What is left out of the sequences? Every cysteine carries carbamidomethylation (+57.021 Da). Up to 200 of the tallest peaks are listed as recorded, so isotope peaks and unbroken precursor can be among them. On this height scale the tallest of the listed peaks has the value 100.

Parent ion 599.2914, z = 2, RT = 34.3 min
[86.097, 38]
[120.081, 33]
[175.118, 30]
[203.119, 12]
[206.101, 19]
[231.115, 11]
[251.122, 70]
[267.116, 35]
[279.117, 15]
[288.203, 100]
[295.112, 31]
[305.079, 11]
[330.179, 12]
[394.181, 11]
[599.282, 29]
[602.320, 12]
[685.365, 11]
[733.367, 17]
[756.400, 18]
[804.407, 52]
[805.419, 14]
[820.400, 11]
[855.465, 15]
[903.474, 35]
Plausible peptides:
#1 M(ox)FVAMAQDIR (prob. 99%)
Modified residues: oxidation on M1
Error: +0.0 ppm
Backbone bonds with an ion: 6 of 9
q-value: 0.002
Protein match: GTP pyrophosphokinase (relA, O54408)
Organism: Bacillus subtilis
Residues the ladder does not order: M1-F2, A6-D8
What each peak is:
Imm-L/I: 86.097
Imm-F: 120.081
y1: 175.118
b2-CH4SO: 231.115
a2: 267.116
y2: 288.203
b2: 295.112
b3-CH4SO: 330.179
b3: 394.181
y5: 602.320
y6: 733.367
y7: 804.407
y8: 903.474

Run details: Digested with trypsin. Fragment ions were generated by HCD.